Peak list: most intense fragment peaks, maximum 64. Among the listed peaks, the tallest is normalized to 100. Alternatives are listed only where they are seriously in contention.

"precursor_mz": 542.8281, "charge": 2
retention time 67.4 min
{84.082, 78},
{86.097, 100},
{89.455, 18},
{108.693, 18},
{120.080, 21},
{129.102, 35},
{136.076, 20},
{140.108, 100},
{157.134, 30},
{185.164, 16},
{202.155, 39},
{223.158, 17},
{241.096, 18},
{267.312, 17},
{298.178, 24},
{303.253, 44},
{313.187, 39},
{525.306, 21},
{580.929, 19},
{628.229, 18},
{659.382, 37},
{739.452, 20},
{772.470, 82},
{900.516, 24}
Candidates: {"LAQIQQAK(cam)K": "speculative"}
Fragment ions:
{84.082, 78} = imm. K-NH3,
{86.097, 100} = imm. L/I,
{89.455, 18} = none,
{108.693, 18} = none,
{120.080, 21} = none,
{129.102, 35} = y1-H2O,
{136.076, 20} = none,
{140.108, 100} = none,
{157.134, 30} = a2,
{185.164, 16} = none,
{202.155, 39} = none,
{223.158, 17} = none,
{241.096, 18} = none,
{267.312, 17} = none,
{298.178, 24} = none,
{303.253, 44} = none,
{313.187, 39} = b3,
{525.306, 21} = none,
{580.929, 19} = none,
{628.229, 18} = none,
{659.382, 37} = y5,
{739.452, 20} = none,
{772.470, 82} = y6,
{900.516, 24} = y7

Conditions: Organism: Homo sapiens. Sample details: strain: U2OS; material: cells (histone gel bands from total extract). Protease for the digest: trypsin. How were the spectra acquired? On Q Exactive HF, using HCD.